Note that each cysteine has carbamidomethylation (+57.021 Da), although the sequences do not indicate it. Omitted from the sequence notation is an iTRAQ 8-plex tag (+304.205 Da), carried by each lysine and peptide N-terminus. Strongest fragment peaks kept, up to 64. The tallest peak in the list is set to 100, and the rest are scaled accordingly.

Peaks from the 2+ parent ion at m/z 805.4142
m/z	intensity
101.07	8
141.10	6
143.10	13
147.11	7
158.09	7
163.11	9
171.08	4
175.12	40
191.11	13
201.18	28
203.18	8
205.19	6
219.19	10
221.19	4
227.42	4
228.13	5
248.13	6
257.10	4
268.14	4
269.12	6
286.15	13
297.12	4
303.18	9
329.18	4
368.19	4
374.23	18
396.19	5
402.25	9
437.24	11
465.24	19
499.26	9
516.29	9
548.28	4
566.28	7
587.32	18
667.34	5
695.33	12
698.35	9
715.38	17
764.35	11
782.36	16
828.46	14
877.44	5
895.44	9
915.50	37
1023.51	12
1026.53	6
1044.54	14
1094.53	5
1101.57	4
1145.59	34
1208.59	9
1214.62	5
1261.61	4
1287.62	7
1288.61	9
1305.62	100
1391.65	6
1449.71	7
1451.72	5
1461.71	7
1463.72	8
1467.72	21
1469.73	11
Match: CTESLQANVQR (99%)
Modifications: only the fixed ones; Monoisotopic mass: 1608.8197 Da; Intensity explained: 52%; Bonds covered: 10 of 10; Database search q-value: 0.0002; Residues the ladder does not order: none
Matched peaks:
m/z 101.07: imm(Q)
m/z 158.09: y1-NH3
m/z 175.12: y1
m/z 228.13: internal VQ
m/z 286.15: y2-NH3
m/z 303.18: y2
m/z 329.18: internal SLQ
m/z 402.25: y3
m/z 437.24: a1
m/z 465.24: b1
m/z 499.26: y4-NH3
m/z 516.29: y4
m/z 548.28: b2-H2O
m/z 566.28: b2
m/z 587.32: y5
m/z 667.34: a3
m/z 695.33: b3
m/z 698.35: y6-NH3
m/z 715.38: y6
m/z 764.35: b4-H2O
m/z 782.36: b4
m/z 828.46: y7
m/z 877.44: b5-H2O
m/z 895.44: b5
m/z 915.50: y8
m/z 1023.51: b6
m/z 1026.53: y9-H2O
m/z 1044.54: y9
m/z 1094.53: b7
m/z 1145.59: y10
m/z 1208.59: b8

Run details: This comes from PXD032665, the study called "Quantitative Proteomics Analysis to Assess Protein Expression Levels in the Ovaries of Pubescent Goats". Sample organism: Capra hircus. Conditions of this sample: strain: Anhui white goat; material: ovary; itraq mix: prepubertal and pubertal ovaries. Protein digestion was performed with trypsin. Analysis was carried out on Q Exactive HF.